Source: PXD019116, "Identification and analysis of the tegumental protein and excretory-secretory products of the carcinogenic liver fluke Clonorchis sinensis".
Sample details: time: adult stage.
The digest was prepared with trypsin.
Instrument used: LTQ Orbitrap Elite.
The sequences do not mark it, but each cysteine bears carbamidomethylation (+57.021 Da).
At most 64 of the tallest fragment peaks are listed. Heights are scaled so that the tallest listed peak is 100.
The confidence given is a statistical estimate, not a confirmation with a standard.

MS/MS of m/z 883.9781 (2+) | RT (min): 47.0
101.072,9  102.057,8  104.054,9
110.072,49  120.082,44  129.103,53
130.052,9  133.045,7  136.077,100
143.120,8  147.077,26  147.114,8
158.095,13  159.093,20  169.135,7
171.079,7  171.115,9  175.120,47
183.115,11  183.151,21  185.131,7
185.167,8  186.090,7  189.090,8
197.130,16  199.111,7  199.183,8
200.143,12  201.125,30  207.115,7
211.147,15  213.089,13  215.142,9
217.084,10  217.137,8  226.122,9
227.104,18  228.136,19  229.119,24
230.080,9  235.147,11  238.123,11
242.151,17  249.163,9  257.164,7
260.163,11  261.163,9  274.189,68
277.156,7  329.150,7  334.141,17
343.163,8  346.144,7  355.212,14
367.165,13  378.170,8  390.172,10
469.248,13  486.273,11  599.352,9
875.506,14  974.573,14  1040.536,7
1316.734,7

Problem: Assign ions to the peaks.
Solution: 175.120 y1, 274.189 y2, 486.273 y4, 599.352 y5, 875.506 y7, 974.573 y8, 1316.734 y11, 189.090 b2, 158.095 y1-NH3, 257.164 y2-NH3, 469.248 y4-NH3, 171.079 b2-H2O, 334.141 b3-H2O, 329.150 internal VDN, 343.163 internal DNL, 378.170 internal YVD, 136.077 immonium Y

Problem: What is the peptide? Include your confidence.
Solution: STYVDNLVYLLPDVR
Assignment confidence: confident